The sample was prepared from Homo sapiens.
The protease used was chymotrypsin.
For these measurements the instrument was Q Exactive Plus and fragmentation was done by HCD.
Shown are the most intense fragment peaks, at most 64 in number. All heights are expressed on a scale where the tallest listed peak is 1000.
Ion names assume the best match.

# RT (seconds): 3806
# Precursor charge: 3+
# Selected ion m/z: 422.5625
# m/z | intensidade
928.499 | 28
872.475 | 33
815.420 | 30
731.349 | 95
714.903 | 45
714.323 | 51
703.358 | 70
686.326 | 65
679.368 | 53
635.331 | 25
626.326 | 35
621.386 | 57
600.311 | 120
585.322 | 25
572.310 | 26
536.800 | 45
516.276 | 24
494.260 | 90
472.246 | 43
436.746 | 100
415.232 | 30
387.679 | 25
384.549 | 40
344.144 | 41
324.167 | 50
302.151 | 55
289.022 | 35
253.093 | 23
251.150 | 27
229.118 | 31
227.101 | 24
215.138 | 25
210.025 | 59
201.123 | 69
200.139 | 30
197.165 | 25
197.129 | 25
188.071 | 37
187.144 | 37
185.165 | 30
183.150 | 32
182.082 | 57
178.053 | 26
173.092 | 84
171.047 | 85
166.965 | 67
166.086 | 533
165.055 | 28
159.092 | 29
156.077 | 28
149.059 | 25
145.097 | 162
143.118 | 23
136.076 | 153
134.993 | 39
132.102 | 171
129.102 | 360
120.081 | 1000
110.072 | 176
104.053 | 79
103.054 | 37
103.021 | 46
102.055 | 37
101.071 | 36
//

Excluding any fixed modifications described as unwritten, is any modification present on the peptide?
Modifications to report: none.

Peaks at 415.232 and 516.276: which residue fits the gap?
It works out to 101.044, which fits threonine (T) (residue mass 101.048).

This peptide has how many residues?
It has 11 residues.

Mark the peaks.
  120.081 F immonium
  166.086 y1
  145.097 a2
  436.746 b8^2
  494.260 b9^2
  173.092 b2
  201.123 internal LD-28
  344.144 internal LDD
  229.118 internal LD
  415.232 b4
  200.139 internal AK
  516.276 b5

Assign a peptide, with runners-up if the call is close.
TAKNTKLDDLF (99%)

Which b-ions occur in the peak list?
b2, b4, b5, b8 and b9.